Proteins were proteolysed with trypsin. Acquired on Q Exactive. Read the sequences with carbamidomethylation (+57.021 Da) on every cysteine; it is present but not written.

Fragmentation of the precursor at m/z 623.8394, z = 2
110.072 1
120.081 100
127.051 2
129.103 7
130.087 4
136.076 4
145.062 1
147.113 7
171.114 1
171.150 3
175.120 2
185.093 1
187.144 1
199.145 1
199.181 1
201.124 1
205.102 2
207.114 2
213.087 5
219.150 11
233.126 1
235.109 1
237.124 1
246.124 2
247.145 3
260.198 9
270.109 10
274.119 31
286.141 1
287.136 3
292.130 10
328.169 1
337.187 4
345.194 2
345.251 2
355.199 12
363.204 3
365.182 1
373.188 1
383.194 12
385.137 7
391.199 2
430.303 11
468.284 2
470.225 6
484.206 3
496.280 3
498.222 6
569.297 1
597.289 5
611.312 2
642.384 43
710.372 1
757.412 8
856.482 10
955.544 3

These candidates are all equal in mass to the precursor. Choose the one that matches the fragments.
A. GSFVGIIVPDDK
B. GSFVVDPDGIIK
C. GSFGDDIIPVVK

Candidate B. Count of matched b and y ions: 6 for A, 10 for B and 5 for C.

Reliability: very high, 99%
Interpreted peaks:
y1	147.113
y2	260.198
y4	430.303
y6	642.384
y7	757.412
y8	856.482
y9	955.544
b2	145.062
b3	292.130
b4	391.199
y1-18	129.103
y1-17	130.087
b2-18	127.051
b3-18	274.119
b4-18	373.188
a4	363.204
int GI	171.114
int VV-28	171.150
int DP-28	185.093
int VV	199.145
int SF-28	207.114
int DP	213.087
int FV-28	219.150
int SF	235.109
int FV	247.145
int PDG	270.109
int DGI	286.141
int PDGI	383.194
int DPDG	385.137
int PDGII	496.280
immonium F	120.081